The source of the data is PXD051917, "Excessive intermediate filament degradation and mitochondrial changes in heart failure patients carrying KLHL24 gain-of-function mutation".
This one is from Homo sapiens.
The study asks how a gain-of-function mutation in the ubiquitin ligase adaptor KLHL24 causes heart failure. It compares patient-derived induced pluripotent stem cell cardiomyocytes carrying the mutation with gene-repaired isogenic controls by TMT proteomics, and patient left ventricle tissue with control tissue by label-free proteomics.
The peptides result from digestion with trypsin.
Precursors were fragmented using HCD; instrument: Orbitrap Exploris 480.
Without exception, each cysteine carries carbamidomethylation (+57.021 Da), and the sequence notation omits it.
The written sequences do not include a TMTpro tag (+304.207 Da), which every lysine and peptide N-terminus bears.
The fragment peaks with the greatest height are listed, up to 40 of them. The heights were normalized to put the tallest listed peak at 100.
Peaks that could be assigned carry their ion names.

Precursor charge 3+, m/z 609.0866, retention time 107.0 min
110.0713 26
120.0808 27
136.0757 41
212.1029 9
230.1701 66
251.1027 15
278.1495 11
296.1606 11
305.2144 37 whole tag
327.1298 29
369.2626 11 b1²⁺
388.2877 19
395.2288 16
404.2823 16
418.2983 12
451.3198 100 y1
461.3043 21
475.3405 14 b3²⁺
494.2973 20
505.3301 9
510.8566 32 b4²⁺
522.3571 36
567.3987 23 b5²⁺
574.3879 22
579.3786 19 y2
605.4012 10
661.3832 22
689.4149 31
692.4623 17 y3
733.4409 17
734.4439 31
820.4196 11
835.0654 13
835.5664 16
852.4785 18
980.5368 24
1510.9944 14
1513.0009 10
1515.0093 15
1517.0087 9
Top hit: KVLALLQK (confidence 0.99)
Calculated monoisotopic mass: 1824.2382 Da | Precursor error: -0.1 ppm | Share of listed intensity explained: 28% | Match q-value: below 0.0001 | Observed mass: 1824.238 Da | Order taken from the database: V2-L3